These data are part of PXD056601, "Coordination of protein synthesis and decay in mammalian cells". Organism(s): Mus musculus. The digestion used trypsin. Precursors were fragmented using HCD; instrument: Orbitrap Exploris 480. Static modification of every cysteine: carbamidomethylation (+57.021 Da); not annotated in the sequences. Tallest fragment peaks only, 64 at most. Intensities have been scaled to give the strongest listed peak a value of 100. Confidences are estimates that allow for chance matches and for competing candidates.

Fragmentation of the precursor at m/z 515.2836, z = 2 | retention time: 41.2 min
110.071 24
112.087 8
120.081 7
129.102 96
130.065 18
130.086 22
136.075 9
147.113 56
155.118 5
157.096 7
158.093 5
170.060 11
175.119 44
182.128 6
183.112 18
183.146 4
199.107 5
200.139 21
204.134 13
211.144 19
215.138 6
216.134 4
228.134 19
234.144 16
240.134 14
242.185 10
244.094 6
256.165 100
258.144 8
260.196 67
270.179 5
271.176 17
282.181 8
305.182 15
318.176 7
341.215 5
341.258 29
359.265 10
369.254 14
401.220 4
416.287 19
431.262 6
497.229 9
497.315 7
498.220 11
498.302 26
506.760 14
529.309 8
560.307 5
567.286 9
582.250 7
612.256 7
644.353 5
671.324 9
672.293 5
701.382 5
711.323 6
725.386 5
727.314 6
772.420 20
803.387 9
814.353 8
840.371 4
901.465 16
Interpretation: KEAADPLASK (confidence 99%)
Elemental formula: C44H76N12O16 | Calculated monoisotopic mass: 1028.5502 Da | Mass error: +2.4 ppm | Intensity explained: 30% | Bonds covered: 6 of 9 | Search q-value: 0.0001 | From protein: Coatomer subunit beta (Copb1, Q9JIF7) | Precursor neutral mass: 1028.553 Da
Peak labels:
110.071 24 ?
112.087 8 ?
120.081 7 ?
129.102 96 y1-H2O
130.065 18 ?
130.086 22 y1-NH3
136.075 9 ?
147.113 56 y1
155.118 5 ?
157.096 7 ?
158.093 5 ?
170.060 11 ?
175.119 44 ?
182.128 6 ?
183.112 18 ?
183.146 4 ?
199.107 5 ?
200.139 21 ?
204.134 13 ?
211.144 19 ?
215.138 6 ?
216.134 4 y2-H2O
228.134 19 ?
234.144 16 y2
240.134 14 b2-H2O
242.185 10 ?
244.094 6 ?
256.165 100 ?
258.144 8 b2
260.196 67 ?
270.179 5 ?
271.176 17 ?
282.181 8 internal PLA
305.182 15 y3
318.176 7 ?
341.215 5 ?
341.258 29 ?
359.265 10 ?
369.254 14 ?
401.220 4 ?
416.287 19 ?
431.262 6 ?
497.229 9 ?
497.315 7 ?
498.220 11 b5-NH3
498.302 26 ?
506.760 14 ?
529.309 8 ?
560.307 5 ?
567.286 9 ?
582.250 7 ?
612.256 7 ?
644.353 5 ?
671.324 9 ?
672.293 5 ?
701.382 5 y7
711.323 6 ?
725.386 5 b7
727.314 6 ?
772.420 20 y8
803.387 9 ?
814.353 8 ?
840.371 4 ?
901.465 16 y9